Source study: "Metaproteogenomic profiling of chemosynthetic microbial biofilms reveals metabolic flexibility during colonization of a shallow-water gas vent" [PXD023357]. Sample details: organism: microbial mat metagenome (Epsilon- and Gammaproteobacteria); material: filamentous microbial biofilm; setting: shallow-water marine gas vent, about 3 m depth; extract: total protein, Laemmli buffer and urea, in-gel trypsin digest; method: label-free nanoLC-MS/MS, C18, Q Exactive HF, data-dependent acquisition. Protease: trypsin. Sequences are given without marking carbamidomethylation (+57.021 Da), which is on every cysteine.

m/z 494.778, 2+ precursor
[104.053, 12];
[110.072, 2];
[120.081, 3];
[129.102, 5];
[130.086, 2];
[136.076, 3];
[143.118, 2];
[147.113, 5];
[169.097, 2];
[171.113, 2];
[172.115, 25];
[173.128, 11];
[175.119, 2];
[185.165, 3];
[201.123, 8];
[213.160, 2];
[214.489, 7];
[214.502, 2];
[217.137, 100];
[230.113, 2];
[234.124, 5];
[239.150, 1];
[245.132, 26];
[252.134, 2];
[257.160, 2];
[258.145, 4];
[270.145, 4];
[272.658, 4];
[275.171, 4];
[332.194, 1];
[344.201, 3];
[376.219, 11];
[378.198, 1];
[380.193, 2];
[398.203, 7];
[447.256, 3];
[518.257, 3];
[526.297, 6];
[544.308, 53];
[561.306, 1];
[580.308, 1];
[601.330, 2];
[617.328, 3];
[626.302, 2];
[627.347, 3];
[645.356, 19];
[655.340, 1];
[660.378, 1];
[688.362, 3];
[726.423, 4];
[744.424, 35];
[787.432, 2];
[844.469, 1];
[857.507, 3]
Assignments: a(2) = 217.137 | y(5) = 544.308 | y(7) = 744.424 | b(2) = 245.132 | y(6) = 645.356 | Imm-M = 104.053 | int VT-28 = 173.128 | y(3) = 376.219 | int VT = 201.123 | int PATQ = 398.203 | y(5)-18 = 526.297 | y(1) = 147.113 | y(1)-18 = 129.102 | int TPA = 270.145 | y(5)^2 = 272.658 | y(2) = 275.171 | y(2)-17 = 258.145 | y(8) = 857.507 | y(4) = 447.256 | y(6)-18 = 627.347 | int IV-28 = 185.165 | b(3) = 344.201 | int TQ = 230.113 | int IV = 213.160 | int PA = 169.097 | int TPA-18 = 252.134 | y(2)-18 = 257.160 | y(1)-17 = 130.086
ID: MIVTPATQK
Match confidence: 99%
Calculated mass: 987.5423 Da
Intensity explained: 80%
Precursor neutral mass: 987.541 Da
Order not fixed by the main ion series: none